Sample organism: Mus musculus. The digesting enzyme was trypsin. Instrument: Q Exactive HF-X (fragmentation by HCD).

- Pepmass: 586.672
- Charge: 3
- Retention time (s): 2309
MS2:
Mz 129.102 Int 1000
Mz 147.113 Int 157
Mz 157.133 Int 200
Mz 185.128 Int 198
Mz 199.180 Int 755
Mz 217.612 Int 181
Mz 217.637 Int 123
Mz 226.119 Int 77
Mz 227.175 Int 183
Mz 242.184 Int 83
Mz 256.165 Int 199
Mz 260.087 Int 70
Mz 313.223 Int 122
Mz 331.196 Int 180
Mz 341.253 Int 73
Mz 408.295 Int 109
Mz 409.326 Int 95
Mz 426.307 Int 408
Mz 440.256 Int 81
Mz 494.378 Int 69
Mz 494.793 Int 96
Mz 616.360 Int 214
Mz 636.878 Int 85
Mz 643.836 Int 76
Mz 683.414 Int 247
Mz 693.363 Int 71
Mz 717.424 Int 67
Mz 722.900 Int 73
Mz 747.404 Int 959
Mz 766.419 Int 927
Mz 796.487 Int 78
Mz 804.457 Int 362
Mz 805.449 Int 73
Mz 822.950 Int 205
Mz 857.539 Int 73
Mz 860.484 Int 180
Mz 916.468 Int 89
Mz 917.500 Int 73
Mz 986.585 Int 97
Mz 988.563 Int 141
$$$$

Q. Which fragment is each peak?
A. 129.102 (y_1-18) | 147.113 (y_1) | 199.180 (a_2) | 227.175 (b_2) | 260.087 (internal SGD) | 616.360 (y_6) | 636.878 (y_12(2+)) | 722.900 (y_14(2+)) | 766.419 (y_15(2+)) | 822.950 (y_16(2+)) | 857.539 (y_8) | 986.585 (y_9)

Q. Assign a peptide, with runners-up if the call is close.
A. LLSGDSAKEKLPSSVVK (99%)

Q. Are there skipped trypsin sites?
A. 2, namely after K8 and K10.

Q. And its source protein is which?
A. Elongin-A (Eloa, Q8CB77), residues 278 to 294.

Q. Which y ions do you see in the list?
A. y1, y6, y8, y9, y12, y14, y15 and y16.

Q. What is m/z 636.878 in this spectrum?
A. Identity of m/z 636.878: y_12(2+) - the last 12 residues (SAKEKLPSSVVK), charge 2+.